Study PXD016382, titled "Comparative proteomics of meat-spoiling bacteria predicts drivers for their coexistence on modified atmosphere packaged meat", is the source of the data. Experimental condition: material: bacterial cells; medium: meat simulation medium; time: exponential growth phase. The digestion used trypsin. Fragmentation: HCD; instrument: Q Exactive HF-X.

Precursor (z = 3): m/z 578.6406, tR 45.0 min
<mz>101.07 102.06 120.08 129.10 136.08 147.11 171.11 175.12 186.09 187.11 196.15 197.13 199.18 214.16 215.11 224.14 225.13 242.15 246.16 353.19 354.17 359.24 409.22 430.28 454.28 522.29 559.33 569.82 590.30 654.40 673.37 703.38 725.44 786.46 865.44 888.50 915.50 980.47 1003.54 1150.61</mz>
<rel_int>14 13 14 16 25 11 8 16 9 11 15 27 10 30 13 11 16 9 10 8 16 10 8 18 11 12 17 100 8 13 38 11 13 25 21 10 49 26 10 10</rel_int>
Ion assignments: y1 (147.11); y4 (454.28); y6 (654.40); y7 (725.44); y8 (888.50); y9 (1003.54); y10 (1150.61); b2 (171.11); y1-H2O (129.10); Q immonium (101.07); E immonium (102.06); F immonium (120.08); Y immonium (136.08)
Peptide matches:
#1 IGQGVEFDYATVHAVK (confidence 99%)
Modifications: none
Chemical formula: C79H120N20O24
Monoisotopic mass: 1732.8784 Da
Bonds covered: 8 of 15
Stretches of unproven order: I1-G2, Q3-E6, T11-V12, H13-V15
Likely interfering peptide: QIELNEALAR, charge 2, m/z 578.83; its peaks: y1 (175.12); b2 (242.15); y2 (246.16); y3 (359.24); y4 (430.28); y5 (559.33); y6 (673.37); y7 (786.46); y8 (915.50)